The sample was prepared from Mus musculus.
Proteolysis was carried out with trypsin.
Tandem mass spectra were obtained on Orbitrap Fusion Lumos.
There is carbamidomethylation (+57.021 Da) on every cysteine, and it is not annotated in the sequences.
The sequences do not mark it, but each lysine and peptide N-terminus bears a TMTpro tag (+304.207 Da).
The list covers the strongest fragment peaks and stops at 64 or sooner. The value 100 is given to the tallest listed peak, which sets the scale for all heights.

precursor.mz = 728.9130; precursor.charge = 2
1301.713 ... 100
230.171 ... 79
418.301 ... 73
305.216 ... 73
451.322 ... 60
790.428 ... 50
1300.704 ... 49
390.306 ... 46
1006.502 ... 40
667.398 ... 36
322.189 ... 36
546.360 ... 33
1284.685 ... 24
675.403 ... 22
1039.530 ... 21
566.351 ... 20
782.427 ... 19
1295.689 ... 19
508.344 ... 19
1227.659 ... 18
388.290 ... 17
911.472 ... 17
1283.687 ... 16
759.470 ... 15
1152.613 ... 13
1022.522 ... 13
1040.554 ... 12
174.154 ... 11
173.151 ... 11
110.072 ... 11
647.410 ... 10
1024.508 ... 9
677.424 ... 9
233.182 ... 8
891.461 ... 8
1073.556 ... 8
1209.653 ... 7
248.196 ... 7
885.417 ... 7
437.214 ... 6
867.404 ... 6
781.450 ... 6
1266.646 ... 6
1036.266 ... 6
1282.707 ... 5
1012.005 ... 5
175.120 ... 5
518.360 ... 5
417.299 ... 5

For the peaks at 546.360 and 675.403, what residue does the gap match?
The difference is 129.043, which corresponds to glutamate (E), residue mass 129.043.

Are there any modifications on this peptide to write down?
No modifications to list.

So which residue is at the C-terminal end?
K = lysine.

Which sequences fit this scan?
1) LQEDTDK - 0.99

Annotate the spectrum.
mz,ion
305.216,cleaved tag
390.306,a(1)
418.301,b(1)
451.322,y(1)
518.360,a(2)
546.360,b(2)
566.351,y(2)
647.410,a(3)
667.398,y(3)
675.403,b(3)
782.427,y(4)
790.428,b(4)
911.472,y(5)
1006.502,b(6)
1039.530,y(6)

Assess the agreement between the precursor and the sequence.
The theoretical value, m/z 728.9106, yields a relative error of +3.3 ppm.

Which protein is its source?
Nucleoprotein TPR (Tpr, F6ZDS4), residues 542 to 548.